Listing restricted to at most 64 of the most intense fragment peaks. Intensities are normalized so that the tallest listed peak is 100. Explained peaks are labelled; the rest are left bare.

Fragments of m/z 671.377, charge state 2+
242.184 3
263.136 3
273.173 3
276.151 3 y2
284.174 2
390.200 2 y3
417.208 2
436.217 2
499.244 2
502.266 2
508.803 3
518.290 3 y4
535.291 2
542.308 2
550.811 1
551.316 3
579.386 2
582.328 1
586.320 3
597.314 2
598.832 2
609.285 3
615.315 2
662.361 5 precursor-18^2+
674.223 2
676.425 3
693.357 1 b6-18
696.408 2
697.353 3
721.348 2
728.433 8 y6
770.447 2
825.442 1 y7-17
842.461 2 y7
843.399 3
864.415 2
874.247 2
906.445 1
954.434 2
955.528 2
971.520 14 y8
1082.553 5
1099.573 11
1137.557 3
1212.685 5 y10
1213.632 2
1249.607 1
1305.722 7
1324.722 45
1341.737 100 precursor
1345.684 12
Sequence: ELKENPLKNEK
Probability: 0.90
Calculated monoisotopic mass: 1340.7300 Da | Intensity explained: 48% | Backbone bonds with an ion: 7 of 10 | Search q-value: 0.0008 | Protein's organism: Flavobacterium johnsoniae | Precursor neutral mass: 1340.739 Da

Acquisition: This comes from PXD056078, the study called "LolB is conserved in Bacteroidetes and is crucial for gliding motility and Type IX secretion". The origin of the sample is Flavobacterium johnsoniae. Protein digestion was performed with trypsin. MS instrument: timsTOF Pro.